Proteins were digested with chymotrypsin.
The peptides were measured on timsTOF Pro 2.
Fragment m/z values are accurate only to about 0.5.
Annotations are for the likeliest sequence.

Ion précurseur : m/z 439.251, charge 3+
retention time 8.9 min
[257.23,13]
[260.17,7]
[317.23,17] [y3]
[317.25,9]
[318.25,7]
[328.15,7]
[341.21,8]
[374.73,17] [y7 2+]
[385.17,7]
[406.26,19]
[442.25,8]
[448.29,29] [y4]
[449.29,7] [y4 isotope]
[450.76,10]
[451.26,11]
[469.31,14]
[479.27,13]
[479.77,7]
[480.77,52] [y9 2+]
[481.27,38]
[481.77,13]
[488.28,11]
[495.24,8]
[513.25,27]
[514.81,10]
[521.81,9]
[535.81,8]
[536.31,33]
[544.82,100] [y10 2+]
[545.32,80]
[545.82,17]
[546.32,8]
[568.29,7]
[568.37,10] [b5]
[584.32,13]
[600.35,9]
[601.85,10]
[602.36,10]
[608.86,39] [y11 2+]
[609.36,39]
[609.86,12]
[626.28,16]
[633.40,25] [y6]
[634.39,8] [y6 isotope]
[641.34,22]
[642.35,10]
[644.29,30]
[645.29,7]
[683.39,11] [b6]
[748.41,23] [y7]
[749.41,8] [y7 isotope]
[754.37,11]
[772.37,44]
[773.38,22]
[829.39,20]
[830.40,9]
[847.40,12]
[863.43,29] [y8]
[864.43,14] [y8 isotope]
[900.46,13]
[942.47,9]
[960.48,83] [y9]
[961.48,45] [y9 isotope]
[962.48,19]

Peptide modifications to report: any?
No, none to report.

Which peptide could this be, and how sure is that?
{"VKKPDDGKMKGL": "very high"}

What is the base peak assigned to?
m/z 544.82: y10 2+, the last 10 residues (KPDDGKMKGL), charge 2+.

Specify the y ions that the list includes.
y3, y4, y6, y7, y8, y9, y10 and y11.

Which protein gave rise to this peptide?
Lactoylglutathione lyase (GLO1, Q04760), residues 150 to 161.